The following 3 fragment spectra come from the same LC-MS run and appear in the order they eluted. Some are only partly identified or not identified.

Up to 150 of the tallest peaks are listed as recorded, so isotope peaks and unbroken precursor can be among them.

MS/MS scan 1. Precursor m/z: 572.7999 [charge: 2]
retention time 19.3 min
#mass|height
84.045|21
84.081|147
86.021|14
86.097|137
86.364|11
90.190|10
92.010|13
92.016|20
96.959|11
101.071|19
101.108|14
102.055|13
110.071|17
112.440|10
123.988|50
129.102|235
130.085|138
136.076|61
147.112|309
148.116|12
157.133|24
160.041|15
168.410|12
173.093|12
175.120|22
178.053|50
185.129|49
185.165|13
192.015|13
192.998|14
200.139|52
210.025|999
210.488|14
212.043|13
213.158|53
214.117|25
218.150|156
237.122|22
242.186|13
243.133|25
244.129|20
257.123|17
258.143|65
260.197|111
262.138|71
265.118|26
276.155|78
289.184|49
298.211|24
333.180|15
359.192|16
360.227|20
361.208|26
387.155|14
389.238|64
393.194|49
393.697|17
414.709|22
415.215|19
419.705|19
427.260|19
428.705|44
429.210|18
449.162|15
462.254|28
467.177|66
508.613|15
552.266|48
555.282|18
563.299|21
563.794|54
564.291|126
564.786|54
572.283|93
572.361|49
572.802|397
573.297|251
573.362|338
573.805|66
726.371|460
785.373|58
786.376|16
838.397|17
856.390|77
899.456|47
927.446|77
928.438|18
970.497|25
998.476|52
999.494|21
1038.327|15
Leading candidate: QREIEEAAAK
Certainty: 45%
Not ruled out: none in contention
Peaks accounted for: y1 147.112, y1-H2O 129.102, y2 218.150, immonium K-NH3 84.081, y1-NH3 130.085, immonium L/I 86.097, parent-NH3++ 564.291, b8 927.446, b6 785.373, parent-H2O++ 563.794, y2-H2O 200.139, b9 998.476, b6++ 393.194, y3 289.184, a8 899.456, b7++ 428.705, int(AAA) 214.117, immonium E-H2O 84.045, y9-NH3 999.494, y4 360.227, b7-H2O++ 419.705, a1 101.071, b7++ isotope 429.210, b7-H2O 838.397, b6++ isotope 393.697, b6 isotope 786.376, immonium K 101.108, immonium E 102.055, y1 isotope 148.116

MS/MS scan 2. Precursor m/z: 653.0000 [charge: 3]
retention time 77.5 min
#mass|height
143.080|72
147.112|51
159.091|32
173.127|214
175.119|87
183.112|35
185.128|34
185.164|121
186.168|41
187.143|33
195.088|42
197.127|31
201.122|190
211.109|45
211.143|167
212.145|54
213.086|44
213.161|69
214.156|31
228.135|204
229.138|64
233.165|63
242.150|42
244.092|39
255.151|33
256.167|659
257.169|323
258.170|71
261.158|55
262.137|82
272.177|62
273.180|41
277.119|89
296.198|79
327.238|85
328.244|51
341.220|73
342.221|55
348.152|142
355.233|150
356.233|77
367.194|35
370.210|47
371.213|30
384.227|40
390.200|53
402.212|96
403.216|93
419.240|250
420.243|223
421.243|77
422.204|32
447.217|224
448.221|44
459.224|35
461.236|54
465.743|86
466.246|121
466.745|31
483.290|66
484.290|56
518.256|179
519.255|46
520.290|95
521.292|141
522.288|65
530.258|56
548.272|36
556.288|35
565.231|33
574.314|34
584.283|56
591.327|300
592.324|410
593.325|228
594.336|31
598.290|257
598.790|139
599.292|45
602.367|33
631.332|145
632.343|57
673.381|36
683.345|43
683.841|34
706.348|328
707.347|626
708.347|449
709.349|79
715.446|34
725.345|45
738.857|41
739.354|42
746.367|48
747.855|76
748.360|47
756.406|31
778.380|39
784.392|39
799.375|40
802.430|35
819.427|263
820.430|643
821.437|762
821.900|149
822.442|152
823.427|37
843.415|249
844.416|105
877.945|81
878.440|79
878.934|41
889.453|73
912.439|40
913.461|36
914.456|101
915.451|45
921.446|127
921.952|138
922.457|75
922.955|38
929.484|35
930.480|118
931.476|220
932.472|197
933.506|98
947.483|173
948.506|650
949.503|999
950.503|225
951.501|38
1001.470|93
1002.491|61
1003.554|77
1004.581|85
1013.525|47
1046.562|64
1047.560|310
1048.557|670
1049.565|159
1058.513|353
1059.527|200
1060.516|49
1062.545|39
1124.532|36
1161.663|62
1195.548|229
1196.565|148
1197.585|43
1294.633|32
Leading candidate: no peptide assigned

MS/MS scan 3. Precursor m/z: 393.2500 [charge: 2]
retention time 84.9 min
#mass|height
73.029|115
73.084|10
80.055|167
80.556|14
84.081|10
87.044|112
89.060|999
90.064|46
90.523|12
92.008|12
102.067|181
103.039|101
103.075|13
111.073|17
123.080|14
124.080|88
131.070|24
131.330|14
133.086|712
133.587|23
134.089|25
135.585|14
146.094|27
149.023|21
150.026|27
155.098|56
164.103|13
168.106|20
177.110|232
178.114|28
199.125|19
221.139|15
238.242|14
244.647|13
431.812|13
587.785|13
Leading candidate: unassigned

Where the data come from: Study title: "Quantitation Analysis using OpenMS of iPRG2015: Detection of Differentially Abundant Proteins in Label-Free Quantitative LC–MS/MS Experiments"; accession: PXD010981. The sample derives from Saccharomyces cerevisiae. Benchmark study testing how statistical analysis affects the detection of differentially abundant proteins in label-free LC-MS/MS. Four samples with a constant yeast tryptic digest background were spiked with six proteins at different known amounts, and each sample was analysed in three acquisitions. This project holds the OpenMS analysis exported to mzTab. Recorded for this sample: strain: S288c (ATCC 204508); material: tryptic digest of whole cells with spiked-in protein digests; spike-in mixture: sample 1. Enzyme: trypsin. How were the spectra acquired? On Q Exactive, using HCD.